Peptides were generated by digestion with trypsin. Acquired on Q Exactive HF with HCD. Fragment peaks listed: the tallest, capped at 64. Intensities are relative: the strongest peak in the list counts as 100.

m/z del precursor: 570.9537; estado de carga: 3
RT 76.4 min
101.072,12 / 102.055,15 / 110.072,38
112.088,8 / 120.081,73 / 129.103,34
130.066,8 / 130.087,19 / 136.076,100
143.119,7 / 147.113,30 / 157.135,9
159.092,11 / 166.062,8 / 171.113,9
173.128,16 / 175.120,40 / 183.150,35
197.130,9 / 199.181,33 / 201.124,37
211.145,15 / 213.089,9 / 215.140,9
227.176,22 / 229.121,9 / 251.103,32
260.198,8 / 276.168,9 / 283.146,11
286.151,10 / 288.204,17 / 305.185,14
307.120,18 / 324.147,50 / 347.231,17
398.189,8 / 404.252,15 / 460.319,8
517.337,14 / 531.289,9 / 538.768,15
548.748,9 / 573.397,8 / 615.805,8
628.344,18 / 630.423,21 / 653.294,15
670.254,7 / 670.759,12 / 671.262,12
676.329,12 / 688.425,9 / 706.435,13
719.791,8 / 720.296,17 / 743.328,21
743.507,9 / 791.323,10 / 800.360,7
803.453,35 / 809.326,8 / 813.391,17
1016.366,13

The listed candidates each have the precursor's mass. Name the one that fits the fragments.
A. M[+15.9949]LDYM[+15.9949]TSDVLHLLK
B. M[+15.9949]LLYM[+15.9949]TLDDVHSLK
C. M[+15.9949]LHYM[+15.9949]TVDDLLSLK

M[+15.9949]LHYM[+15.9949]TVDDLLSLK, listed as C. Tally of matched b and y ions: 2 for A, 3 for B and 9 for C.

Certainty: almost certain
Peak labels: 147.113 -> y1; 260.198 -> y2; 347.231 -> y3; 460.319 -> y4; 573.397 -> y5; 688.425 -> y6; 803.453 -> y7; 398.189 -> b3; 809.326 -> b6; 129.103 -> y1-H2O; 130.087 -> y1-NH3; 197.130 -> b2-CH4SO; 791.323 -> b6-H2O; 110.072 -> Imm-H; 136.076 -> Imm-Y